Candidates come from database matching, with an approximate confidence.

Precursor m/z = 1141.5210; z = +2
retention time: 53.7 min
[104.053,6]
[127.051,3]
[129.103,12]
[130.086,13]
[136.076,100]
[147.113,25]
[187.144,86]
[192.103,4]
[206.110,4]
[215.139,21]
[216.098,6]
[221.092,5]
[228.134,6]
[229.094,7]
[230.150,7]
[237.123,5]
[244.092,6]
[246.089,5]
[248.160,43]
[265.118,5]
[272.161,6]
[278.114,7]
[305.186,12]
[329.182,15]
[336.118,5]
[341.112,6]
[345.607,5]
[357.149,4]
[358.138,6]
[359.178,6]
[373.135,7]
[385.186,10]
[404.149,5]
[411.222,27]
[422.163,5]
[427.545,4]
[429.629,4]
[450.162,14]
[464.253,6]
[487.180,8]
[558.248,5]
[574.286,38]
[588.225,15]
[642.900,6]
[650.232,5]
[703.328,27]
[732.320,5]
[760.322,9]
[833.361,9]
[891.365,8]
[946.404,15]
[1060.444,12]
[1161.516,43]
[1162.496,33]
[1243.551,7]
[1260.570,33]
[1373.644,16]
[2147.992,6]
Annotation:
136.08  immonium Y
187.14  a2
1161.52  y9
248.16  y2
574.29  y4
1260.57  y10
411.22  y3
703.33  y5
147.11  y1
215.14  b2
1373.64  y11
946.40  y7
329.18  b4
130.09  y1-17
129.10  y1-18
1060.44  y8
760.32  b9-18
891.37  b10-18
487.18  int NNEE
373.14  int NEE
229.09  int NN
278.11  int GGY
230.15  y2-18
1243.55  y10-17
244.09  int NE
104.05  immonium M
358.14  int NNE
272.16  b3
228.13  int LGG
216.10  int TN
246.09  int GGM
265.12  int YT
221.09  int GY
336.12  int YGD
237.12  int YT-28
Best match: TLGGYGDGGMIVTNNEEYYTK (confidence 99%)
Modifications: none; Matched intensity: 79%; Backbone bonds with an ion: 13 of 20; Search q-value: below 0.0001; Precursor neutral mass: 2281.027 Da; Order taken from the database: T1-L2, Y5-M10, N15-E16

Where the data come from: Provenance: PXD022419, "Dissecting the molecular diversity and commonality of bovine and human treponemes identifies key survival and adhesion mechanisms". Conditions of this sample: material: cell pellet. Digestion of the proteins employed trypsin. The experiment used Q Exactive as its mass spectrometer.